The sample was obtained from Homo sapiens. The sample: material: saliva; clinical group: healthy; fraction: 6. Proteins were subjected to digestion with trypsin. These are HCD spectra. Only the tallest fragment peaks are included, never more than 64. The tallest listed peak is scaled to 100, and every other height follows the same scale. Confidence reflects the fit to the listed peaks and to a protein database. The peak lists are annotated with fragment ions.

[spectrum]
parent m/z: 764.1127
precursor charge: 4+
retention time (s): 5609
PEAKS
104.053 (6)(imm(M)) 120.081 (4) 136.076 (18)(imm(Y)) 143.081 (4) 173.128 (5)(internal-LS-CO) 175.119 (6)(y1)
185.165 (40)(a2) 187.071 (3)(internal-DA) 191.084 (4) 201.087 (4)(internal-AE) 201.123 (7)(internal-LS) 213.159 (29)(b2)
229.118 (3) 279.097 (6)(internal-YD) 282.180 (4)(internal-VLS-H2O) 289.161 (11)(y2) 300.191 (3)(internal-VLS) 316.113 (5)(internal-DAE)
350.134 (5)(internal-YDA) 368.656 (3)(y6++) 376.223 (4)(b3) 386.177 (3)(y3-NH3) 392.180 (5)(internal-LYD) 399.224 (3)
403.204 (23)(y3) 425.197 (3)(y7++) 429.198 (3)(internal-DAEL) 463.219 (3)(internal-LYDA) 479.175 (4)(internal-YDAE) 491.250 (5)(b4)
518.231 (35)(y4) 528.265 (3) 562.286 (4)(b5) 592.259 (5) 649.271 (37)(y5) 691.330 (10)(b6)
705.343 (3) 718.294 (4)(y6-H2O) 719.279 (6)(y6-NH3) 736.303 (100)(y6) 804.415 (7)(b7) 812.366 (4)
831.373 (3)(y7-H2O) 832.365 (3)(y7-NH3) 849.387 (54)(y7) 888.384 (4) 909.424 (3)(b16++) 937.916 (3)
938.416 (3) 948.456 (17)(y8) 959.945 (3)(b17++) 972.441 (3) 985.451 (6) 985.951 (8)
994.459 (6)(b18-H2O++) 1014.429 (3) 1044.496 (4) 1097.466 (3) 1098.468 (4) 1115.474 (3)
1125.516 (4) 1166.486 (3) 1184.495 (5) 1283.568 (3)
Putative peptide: VLYDAELSQMQTHVSDTSVVLSMDNNR with an M+1 precursor
ID confidence: probable, 90%
Elemental formula: C127H206N36O47S2
Explained intensity: 85%
Cleavages seen: 16 of 26
Observed mass: 3052.422 Da (M+1 peak)